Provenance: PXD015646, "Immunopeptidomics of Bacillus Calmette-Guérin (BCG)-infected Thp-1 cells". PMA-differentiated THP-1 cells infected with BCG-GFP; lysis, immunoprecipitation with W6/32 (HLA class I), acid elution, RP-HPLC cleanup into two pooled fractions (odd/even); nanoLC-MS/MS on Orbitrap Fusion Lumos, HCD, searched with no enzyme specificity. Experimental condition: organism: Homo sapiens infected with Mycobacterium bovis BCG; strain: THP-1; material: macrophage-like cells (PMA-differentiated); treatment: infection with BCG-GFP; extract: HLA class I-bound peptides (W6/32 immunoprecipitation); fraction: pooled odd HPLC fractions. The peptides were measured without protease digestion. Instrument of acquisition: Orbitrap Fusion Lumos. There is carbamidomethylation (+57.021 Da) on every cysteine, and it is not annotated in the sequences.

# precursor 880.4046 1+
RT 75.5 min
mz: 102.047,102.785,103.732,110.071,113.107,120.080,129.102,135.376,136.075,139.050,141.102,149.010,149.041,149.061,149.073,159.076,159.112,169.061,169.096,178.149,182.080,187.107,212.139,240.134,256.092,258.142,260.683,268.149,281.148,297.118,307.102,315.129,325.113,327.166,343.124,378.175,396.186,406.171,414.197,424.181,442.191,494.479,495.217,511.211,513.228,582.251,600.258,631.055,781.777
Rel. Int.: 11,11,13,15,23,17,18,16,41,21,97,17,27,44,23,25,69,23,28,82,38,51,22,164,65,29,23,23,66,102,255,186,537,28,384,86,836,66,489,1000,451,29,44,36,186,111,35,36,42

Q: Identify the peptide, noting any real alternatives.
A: (pyro)-QGSSVASVY [99%]

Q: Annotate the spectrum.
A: b5-H2O = 424.181, b4-H2O = 325.113, a5 = 414.197, b5 = 442.191, b4 = 343.124, b6 = 513.228, a4 = 315.129, int. SVA-H2O = 240.134, b7-H2O = 582.251, int. SV-CO = 159.112, y2 = 281.148, b3 = 256.092, int. SV = 187.107, b6-H2O = 495.217, Imm-Y = 136.075, y1 = 182.080, b7 = 600.258, int. SVA = 258.142, int. SV-H2O = 169.096, int. AS = 159.076, b2 = 169.061

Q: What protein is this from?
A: Serum paraoxonase/arylesterase 2 (PON2, Q15165, Homo sapiens), residues 328 to 336.